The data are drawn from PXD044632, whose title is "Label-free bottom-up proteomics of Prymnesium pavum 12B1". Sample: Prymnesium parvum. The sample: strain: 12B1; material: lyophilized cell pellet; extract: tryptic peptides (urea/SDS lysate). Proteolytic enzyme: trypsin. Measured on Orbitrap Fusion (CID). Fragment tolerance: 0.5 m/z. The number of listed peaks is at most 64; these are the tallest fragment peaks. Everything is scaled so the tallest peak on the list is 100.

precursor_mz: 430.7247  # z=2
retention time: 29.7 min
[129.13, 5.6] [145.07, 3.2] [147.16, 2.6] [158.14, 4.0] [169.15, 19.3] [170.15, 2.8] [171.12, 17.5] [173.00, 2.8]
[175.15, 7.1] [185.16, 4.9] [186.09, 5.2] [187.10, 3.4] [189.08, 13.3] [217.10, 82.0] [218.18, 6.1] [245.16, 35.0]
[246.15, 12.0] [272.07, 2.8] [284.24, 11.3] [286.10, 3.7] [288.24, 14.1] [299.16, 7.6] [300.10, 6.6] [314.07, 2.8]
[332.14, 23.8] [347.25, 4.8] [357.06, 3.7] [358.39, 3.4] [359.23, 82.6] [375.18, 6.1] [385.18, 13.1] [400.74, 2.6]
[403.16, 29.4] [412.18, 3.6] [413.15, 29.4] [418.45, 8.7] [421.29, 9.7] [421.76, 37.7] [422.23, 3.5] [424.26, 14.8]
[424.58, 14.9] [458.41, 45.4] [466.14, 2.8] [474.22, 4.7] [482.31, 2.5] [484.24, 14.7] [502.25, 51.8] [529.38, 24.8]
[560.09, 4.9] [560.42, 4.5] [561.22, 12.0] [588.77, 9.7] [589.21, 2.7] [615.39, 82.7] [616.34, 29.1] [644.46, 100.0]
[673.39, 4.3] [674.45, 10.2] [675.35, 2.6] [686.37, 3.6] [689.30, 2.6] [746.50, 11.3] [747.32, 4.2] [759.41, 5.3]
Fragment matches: 175.15 y1 | 288.24 y2 | 359.23 y3 | 458.41 y4 | 529.38 y5 | 644.46 y6 | 759.41 y7 | 217.10 b2 | 332.14 b3 | 403.16 b4 | 502.25 b5 | 686.37 b7 | 158.14 y1-NH3 | 314.07 b3-H2O | 385.18 b4-H2O | 484.24 b5-H2O | 189.08 a2 | 375.18 a4 | 474.22 a5 | 421.76 prec-H2O++
Possible sequences: {"TDDAVALR": "99%"}
Elemental formula: C35H61N11O14; Intensity explained: 56%; Cleavages seen: 7 of 7; Source protein: Glycerophosphocholine acyltransferase 1 (AB1Y20_018200, A0AB34JP98); Species: Prymnesium parvum; Measured neutral mass: 859.435 Da; Residues the ladder does not order: none